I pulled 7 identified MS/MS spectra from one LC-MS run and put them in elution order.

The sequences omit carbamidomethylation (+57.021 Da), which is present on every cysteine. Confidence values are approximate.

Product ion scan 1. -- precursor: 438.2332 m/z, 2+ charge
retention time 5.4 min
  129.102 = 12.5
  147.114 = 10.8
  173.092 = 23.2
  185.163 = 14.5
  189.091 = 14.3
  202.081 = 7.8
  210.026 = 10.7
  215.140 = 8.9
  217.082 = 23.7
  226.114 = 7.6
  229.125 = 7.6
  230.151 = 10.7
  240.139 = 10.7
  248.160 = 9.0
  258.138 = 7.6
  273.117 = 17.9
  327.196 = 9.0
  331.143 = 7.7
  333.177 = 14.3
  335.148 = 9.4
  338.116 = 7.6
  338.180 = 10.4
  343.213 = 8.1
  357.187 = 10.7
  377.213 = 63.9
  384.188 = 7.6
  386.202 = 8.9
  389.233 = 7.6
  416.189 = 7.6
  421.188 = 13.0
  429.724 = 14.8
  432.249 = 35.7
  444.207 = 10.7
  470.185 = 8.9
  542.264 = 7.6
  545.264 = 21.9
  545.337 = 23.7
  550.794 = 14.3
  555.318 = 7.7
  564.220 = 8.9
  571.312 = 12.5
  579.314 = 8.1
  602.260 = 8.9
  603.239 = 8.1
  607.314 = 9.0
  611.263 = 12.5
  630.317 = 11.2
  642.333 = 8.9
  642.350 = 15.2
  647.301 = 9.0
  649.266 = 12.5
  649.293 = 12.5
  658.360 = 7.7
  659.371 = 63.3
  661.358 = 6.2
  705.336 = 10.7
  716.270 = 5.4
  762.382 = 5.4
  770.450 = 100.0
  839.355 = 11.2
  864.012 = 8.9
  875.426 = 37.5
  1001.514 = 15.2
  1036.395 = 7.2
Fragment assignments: {"y_1 +K": 147.114, "y_3 +GE": 333.177, "y_4 +V": 432.249, "y_5 +I": 545.337, "y_6 +N": 659.371, "b_2 +SE": 217.082, "b_4 +NI": 444.207, "y_1-H2O": 129.102, "y_6-NH3": 642.350, "y_7-NH3²⁺": 386.202}
Sequence: SENIVGEK - 0.99
Chemical formula: C36H62N10O15; Calculated mass: 874.4396 Da; Precursor neutral mass: 874.452 Da

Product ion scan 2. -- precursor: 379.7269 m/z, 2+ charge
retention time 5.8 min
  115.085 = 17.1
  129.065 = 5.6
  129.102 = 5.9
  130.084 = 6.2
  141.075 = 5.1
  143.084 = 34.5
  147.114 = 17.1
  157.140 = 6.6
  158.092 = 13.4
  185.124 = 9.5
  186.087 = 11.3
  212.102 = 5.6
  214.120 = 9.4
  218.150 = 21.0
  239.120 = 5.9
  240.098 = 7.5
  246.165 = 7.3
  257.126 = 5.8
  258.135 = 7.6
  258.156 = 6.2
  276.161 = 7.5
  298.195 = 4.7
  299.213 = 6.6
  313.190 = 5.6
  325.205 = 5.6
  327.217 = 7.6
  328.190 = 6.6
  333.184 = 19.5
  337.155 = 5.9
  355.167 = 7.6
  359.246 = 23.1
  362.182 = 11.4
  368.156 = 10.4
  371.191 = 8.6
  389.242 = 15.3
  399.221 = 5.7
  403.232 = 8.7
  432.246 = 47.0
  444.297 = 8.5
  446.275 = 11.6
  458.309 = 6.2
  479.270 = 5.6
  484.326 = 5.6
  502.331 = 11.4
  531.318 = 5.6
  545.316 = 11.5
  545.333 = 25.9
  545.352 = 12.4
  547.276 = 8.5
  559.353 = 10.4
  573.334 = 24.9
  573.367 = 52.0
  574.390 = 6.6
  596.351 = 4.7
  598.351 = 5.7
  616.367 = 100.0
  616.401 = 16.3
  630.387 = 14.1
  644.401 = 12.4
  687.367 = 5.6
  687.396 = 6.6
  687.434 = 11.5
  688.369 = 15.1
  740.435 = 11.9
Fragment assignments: {"y_1 +K": 147.114, "y_2 +A": 218.150, "y_4 +VD": 432.246, "y_5 +L": 545.333, "y_6 +A": 616.367, "y_7 +A": 687.396, "b_2 +AA": 143.084, "b_3 +A": 214.120, "y_1-H2O": 129.102, "y_1-NH3": 130.084, "y_6-H2O": 598.351, "a_2": 115.085, "int. LVD": 328.190}
Sequence: AAALVDAK - 0.99
Chemical formula: C33H59N9O11; Calculated mass: 757.4334 Da; Precursor neutral mass: 757.439 Da

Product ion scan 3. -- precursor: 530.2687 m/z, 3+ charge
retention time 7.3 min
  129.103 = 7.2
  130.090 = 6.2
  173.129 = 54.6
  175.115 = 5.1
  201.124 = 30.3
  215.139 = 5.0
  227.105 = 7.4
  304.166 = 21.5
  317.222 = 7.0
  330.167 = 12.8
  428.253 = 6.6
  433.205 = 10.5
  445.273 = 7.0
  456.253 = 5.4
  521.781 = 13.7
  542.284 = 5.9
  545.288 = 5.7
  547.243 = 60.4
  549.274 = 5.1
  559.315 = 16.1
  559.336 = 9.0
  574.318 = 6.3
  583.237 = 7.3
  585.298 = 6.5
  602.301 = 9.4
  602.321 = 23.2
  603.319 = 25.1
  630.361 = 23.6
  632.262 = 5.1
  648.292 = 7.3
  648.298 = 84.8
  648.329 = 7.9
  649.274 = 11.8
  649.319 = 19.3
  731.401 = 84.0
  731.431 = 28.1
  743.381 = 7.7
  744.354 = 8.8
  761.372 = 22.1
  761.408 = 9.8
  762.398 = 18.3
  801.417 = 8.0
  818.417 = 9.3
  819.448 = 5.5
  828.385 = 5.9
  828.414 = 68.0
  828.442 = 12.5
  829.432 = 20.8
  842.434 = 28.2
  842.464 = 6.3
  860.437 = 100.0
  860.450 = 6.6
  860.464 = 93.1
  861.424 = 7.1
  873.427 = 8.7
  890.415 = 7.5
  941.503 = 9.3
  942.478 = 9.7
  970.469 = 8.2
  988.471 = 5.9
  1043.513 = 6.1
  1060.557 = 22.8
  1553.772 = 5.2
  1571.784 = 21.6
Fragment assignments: {"y_2 +ER": 304.166, "y_3 +E": 433.205, "y_4 +N": 547.243, "y_5 +T": 648.292, "y_6 +L": 761.372, "y_7 +E": 890.415, "b_5": 545.288, "b_6 +G": 602.321, "b_8 +PE": 828.414, "b_9 +L": 941.503, "b_10²⁺ +T": 521.781, "y_6-H2O": 743.381, "y_6-NH3": 744.354, "b_6-NH3": 585.298, "a_6": 574.318, "int. VTE": 330.167}
Sequence: KVTESGPELTNEER - 0.99
Chemical formula: C65H109N19O27; Calculated mass: 1587.7740 Da; Precursor neutral mass: 1587.784 Da

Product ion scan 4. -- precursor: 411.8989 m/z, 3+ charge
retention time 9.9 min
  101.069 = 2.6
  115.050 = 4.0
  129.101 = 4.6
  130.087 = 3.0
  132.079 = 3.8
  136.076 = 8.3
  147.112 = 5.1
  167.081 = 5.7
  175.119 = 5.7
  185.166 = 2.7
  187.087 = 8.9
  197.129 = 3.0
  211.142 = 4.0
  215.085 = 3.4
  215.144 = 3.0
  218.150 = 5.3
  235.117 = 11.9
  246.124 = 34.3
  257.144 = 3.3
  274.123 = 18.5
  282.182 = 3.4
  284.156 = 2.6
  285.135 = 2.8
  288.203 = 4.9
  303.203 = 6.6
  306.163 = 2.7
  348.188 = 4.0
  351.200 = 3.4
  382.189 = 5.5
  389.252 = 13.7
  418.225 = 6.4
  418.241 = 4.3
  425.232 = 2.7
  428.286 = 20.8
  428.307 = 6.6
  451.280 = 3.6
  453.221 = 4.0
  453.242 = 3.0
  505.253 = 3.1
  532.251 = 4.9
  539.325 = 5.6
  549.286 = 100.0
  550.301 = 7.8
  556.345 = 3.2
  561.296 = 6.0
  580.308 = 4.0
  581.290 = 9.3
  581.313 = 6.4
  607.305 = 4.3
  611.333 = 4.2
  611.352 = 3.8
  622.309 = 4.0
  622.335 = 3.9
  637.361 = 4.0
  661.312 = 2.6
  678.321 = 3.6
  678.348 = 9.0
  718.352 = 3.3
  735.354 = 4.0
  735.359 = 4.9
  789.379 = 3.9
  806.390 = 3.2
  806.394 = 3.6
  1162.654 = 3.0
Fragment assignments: {"y_1 +K": 147.112, "y_2 +A": 218.150, "y_4 +PL": 428.286, "y_5 +Q": 556.345, "b_4": 453.221, "b_7 +PQQ": 806.394, "y_1-H2O": 129.101, "y_1-NH3": 130.087, "y_5-NH3": 539.325, "b_6-NH3": 661.312, "a_4": 425.232}
Sequence: APHFPQQPLAK - 0.99
Chemical formula: C58H88N16O14; Calculated mass: 1232.6666 Da; Precursor neutral mass: 1232.675 Da

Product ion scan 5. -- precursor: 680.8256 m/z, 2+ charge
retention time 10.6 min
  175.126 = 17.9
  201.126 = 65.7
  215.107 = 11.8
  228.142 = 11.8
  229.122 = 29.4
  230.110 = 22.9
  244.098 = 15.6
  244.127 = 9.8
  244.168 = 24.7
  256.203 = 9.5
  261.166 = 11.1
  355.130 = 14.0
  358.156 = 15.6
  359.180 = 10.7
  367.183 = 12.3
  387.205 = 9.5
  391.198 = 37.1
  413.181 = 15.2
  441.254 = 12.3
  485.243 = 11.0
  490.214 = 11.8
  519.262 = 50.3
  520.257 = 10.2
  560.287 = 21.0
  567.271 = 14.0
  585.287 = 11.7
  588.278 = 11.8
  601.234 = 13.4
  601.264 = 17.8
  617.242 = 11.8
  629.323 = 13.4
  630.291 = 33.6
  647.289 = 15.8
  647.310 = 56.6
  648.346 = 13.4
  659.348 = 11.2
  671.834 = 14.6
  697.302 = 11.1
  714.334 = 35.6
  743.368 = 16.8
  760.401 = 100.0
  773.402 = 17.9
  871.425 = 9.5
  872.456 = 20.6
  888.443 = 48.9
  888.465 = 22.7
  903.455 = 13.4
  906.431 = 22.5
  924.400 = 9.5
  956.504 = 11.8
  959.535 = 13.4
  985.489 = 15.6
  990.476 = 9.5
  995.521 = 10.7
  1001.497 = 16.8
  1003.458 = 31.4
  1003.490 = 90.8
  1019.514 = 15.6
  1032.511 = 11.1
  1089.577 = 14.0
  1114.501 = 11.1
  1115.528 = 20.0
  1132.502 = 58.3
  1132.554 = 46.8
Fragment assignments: {"y_3 +TDR": 391.198, "y_4 +Q": 519.262, "y_5 +Q": 647.310, "y_6 +L": 760.401, "y_7 +Q": 888.443, "y_8 +D": 1003.490, "y_9 +E": 1132.502, "b_2 +DL": 229.122, "b_3 +E": 358.156, "b_6 +DQL": 714.334, "y_5-NH3": 630.291, "y_6-NH3": 743.368, "y_7-NH3": 871.425, "y_8-H2O": 985.489, "y_9-H2O": 1114.501, "b_6-NH3": 697.302, "a_2": 201.126}
Sequence: DLEDQLQQTDR - 0.99
Chemical formula: C54H89N17O24; Calculated mass: 1359.6266 Da; Precursor neutral mass: 1359.637 Da

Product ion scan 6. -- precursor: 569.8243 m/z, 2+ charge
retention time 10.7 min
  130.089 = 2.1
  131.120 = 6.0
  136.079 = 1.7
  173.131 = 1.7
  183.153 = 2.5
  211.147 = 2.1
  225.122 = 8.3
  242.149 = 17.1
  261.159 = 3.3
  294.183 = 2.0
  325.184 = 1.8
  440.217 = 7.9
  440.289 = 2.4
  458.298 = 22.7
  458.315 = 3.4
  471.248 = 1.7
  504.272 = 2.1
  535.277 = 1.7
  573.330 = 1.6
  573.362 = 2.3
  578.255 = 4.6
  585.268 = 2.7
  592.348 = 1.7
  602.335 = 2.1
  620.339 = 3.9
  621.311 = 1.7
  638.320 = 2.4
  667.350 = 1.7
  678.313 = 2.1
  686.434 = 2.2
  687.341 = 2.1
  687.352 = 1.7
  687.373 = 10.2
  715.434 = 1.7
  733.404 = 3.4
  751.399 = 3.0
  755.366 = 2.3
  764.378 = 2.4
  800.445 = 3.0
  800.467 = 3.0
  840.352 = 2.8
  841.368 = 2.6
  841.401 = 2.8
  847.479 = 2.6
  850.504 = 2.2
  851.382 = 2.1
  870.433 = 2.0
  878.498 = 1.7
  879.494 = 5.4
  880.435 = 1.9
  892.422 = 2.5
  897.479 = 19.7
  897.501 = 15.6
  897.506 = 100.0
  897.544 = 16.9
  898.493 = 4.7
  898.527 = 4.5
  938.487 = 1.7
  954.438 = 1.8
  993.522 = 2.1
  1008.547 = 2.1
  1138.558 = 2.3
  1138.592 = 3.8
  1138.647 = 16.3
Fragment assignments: {"y_4": 458.298, "y_5 +D": 573.330, "y_6 +N": 687.373, "y_7 +I": 800.445, "y_8 +P": 897.506, "b_2 +LQ": 242.149, "y_4-H2O": 440.289, "y_8-H2O": 879.494, "y_9-NH3": 1008.547, "y_9-H2O²⁺": 504.272, "b_2-NH3": 225.122, "p": 1138.647, "int. PIND": 440.217, "int. PINDPT": 638.320}
Sequence: LQPINDPTLK - 0.99
Chemical formula: C51H87N13O16; Calculated mass: 1137.6394 Da; Precursor neutral mass: 1137.634 Da

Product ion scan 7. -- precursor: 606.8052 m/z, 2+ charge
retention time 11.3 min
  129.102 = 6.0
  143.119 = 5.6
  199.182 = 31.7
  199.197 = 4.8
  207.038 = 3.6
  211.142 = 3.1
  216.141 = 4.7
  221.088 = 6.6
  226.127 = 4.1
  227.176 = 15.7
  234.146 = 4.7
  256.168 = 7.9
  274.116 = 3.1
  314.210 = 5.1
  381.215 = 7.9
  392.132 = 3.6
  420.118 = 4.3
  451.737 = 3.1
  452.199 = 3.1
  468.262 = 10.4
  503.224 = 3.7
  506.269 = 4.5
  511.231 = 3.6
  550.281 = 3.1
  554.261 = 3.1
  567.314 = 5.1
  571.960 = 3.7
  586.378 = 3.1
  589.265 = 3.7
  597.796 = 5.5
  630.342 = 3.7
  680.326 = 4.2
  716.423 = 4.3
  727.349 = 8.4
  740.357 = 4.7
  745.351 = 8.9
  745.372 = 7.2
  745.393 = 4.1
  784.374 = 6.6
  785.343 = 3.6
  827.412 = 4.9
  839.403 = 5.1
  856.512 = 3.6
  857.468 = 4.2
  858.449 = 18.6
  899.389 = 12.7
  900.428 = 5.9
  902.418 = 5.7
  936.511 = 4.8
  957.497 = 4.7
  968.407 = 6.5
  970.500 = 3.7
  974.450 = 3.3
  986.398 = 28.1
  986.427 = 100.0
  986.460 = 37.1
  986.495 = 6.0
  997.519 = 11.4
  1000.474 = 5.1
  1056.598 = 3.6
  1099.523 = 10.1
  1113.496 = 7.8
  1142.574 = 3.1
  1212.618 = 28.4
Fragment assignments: {"y_2 +SK": 234.146, "y_3 +F": 381.215, "y_5 +VS": 567.314, "y_6 +C": 727.349, "y_7 +G": 784.374, "y_8 +D": 899.389, "y_9 +S": 986.427, "y_10 +I": 1099.523, "b_2 +LI": 227.176, "b_3 +S": 314.210, "b_7": 745.351, "y_1-H2O": 129.102, "y_5-NH3": 550.281, "y_9-H2O": 968.407, "a_2": 199.182, "p-H2O²⁺": 597.796, "int. SDGC": 420.118}
Sequence: LISDGCVSFSK - 0.99
Chemical formula: C52H85N13O18S; Calculated mass: 1211.5856 Da; Precursor neutral mass: 1211.596 Da

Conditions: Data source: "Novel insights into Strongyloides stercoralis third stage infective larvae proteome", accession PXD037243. The sample was sourced from Strongyloides stercoralis. Sample details: material: infective third-stage larvae (iL3); time: 3 days agar plate culture; extract: RapiGest SF in TEAB lysate, tryptic digest. The digestion used trypsin. The instrument was TripleTOF 5600.